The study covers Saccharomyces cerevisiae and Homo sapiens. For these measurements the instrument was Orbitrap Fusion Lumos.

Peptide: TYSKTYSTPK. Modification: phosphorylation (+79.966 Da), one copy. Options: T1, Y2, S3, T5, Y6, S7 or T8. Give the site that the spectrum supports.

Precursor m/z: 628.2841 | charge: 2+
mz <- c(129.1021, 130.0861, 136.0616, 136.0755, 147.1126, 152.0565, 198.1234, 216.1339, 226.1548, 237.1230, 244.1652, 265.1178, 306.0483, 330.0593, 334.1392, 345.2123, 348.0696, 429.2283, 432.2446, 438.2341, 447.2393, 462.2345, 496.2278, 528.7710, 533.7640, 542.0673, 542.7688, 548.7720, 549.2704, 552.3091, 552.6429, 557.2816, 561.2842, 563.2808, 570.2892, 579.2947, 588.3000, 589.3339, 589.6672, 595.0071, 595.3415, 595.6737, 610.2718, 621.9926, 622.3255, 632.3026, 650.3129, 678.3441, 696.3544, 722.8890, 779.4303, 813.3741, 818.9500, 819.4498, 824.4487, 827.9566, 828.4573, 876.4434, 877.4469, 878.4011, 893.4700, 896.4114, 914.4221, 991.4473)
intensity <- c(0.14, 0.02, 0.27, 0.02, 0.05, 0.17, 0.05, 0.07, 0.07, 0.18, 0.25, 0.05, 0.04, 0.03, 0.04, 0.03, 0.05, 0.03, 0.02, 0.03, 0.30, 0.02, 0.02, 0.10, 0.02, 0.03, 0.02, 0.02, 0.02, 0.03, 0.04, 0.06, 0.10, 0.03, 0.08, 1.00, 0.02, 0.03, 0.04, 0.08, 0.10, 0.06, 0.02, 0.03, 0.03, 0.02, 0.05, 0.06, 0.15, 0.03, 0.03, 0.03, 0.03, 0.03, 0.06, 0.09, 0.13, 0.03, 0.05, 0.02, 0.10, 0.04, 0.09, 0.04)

S3 fits b2 at 265.1178, y8^2 at 496.2278 and y8 at 991.4473; the alternative, Y2, fails to. b2 at 265.1178, y8^2 at 496.2278 and y8 at 991.4473 can be matched with the modification on S3, but not with it on T1. Take y6 at 696.3544 and y7 at 824.4487: this evidence fits S3 and not T5. The modification resides on S3; written in full, TYS[Phospho]KTYSTPK.

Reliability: secure
Peak labels: 129.1021 is y1-18 | 130.0861 is y1-17 | 136.0755 is Y immonium | 147.1126 is y1 | 226.1548 is y2-18 | 237.1230 is a2 | 244.1652 is y2 | 265.1178 is b2 | 334.1392 is b3-98 | 345.2123 is y3 | 432.2446 is y4 | 447.2393 is y8-98^2 | 462.2345 is b4-98 | 496.2278 is y8^2 | 528.7710 is y9-98^2 | 563.2808 is b5-98 | 579.2947 is parent-98^2 | 678.3441 is y6-18 | 696.3544 is y6 | 813.3741 is b7-98 | 824.4487 is y7 | 893.4700 is y8-98 | 914.4221 is b8-98 | 991.4473 is y8